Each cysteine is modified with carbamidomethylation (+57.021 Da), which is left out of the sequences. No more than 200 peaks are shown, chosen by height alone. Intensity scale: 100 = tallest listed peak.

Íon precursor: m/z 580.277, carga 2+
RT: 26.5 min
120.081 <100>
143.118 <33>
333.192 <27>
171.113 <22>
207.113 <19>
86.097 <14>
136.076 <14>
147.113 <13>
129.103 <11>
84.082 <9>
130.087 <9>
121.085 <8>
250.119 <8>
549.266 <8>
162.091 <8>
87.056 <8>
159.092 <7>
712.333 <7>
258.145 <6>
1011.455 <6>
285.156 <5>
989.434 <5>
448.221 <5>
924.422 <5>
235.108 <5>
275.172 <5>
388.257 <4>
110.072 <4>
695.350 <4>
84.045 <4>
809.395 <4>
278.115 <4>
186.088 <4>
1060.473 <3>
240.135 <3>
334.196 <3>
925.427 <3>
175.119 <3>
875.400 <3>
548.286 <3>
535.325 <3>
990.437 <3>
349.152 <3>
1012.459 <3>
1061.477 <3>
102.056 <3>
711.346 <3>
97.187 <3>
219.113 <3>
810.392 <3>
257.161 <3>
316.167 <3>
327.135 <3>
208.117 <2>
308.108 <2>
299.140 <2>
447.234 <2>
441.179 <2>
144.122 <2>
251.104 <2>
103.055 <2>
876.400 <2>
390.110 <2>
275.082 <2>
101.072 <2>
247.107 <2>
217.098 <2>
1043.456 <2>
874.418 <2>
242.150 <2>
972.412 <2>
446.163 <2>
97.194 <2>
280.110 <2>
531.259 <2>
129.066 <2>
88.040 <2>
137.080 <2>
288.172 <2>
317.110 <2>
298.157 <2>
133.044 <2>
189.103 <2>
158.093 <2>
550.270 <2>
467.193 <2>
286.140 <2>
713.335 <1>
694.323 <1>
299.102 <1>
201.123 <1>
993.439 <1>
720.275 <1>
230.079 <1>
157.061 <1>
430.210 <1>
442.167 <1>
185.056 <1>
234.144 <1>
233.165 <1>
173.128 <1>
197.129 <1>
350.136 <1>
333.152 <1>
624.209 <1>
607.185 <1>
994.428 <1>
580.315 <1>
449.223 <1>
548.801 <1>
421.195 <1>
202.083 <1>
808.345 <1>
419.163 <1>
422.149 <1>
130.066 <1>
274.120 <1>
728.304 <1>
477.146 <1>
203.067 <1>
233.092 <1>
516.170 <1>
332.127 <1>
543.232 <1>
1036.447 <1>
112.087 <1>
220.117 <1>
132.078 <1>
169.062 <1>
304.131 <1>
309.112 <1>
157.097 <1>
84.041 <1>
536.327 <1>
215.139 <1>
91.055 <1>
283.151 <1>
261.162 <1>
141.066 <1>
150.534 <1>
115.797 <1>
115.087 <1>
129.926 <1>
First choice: VANYYTN(deam)WK - highly likely, 95%
Modifications: deamidation on N7 | Molecular formula: C55H74N12O16 | Bond coverage: 8 of 8 | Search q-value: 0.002 | Precursor neutral mass: 1158.539 Da
Fragment annotation: immonium K-NH3 at 84.082, immonium N at 87.056, y1-H2O at 129.103, y1-NH3 at 130.087, immonium Y at 136.076, immonium Y iso1 at 137.080, a2 at 143.118, a2 iso1 at 144.122, y1 at 147.113, immonium W at 159.092, b2 at 171.113, a3 at 257.161, b3 at 285.156, y2-NH3 at 316.167, y2 at 333.192, y2 iso1 at 334.196, int(ANY) at 349.152, b4-H2O at 430.210, int(NYY) at 441.179, b4 at 448.221, b4 iso1 at 449.223, y4-H2O at 531.259, y4 at 549.266, y4 iso1 at 550.270, b6-H2O at 694.323, b6 at 712.333, b6 iso1 at 713.335, y6 at 875.400, y6 iso1 at 876.400, y7-NH3 at 972.412, y7 at 989.434, y7 iso1 at 990.437, y8-NH3 at 1043.456, y8 at 1060.473, y8 iso1 at 1061.477

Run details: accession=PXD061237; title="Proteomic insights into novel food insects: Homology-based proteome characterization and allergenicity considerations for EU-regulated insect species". The sample: material: dried whole insect powder. enzyme=trypsin. MS instrument: Q Exactive HF.